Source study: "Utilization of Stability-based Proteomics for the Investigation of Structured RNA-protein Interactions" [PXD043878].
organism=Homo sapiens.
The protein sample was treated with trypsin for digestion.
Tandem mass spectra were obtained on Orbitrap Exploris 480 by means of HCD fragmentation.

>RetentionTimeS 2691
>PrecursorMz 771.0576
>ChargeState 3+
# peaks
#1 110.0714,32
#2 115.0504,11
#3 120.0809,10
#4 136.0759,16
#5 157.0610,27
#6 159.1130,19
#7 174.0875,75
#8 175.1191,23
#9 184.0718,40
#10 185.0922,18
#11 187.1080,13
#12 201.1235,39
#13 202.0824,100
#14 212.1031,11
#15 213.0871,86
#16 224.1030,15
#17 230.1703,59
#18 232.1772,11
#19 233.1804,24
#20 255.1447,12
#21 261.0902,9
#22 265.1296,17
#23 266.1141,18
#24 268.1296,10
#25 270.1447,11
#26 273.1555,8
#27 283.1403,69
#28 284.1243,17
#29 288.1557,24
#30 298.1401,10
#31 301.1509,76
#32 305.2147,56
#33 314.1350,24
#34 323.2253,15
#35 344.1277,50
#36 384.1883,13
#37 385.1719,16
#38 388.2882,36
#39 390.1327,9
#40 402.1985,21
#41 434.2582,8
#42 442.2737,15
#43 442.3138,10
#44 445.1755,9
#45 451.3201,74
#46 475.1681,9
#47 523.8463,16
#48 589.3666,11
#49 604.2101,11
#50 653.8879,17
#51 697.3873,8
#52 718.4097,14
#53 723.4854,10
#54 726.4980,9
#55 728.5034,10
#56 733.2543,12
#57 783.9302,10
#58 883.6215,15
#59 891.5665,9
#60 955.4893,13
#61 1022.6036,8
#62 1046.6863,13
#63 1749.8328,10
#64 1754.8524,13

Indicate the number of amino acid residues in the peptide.
A total of 14 residues.

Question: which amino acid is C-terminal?
Lysine (K)

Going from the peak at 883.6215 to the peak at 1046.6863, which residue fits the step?
They sit 163.0648 apart, and that matches tyrosine (Y) (residue mass 163.0633).

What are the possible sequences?
NSVTPDMMEEMYK(tmtpro)K(tmtpro) (0.99)

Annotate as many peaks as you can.
imm(Y) at 136.0759 | int(SV-28) at 159.1130 | a2 at 174.0875 | b2-18 at 184.0718 | int(PD-28) at 185.0922 | int(SV) at 187.1080 | int(VT) at 201.1235 | b2 at 202.0824 | int(PD) at 213.0871 | int(ME) at 261.0902 | int(SVT-18) at 270.1447 | a3 at 273.1555 | b3-18 at 283.1403 | b3-17 at 284.1243 | int(SVT) at 288.1557 | b3 at 301.1509 | tag ion at 305.2147 | int(TPD) at 314.1350 | int(PDM) at 344.1277 | b4-18 at 384.1883 | b4-17 at 385.1719 | int(MEE) at 390.1327 | b4 at 402.1985 | y2(2+) at 442.3138 | int(TPDM) at 445.1755 | y1 at 451.3201 | int(PDMM) at 475.1681 | y3(2+) at 523.8463 | y4(2+) at 589.3666 | int(PDMME) at 604.2101 | y5(2+) at 653.8879 | y6(2+) at 718.4097 | int(PDMMEE) at 733.2543 | y7(2+) at 783.9302 | y2 at 883.6215 | y10(2+) at 955.4893 | y3 at 1046.6863

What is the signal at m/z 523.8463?
The peak at m/z 523.8463 belongs to y3(2+), i.e. the last 3 residues (YKK), charge 2+.

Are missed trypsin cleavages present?
1 missed, following K13.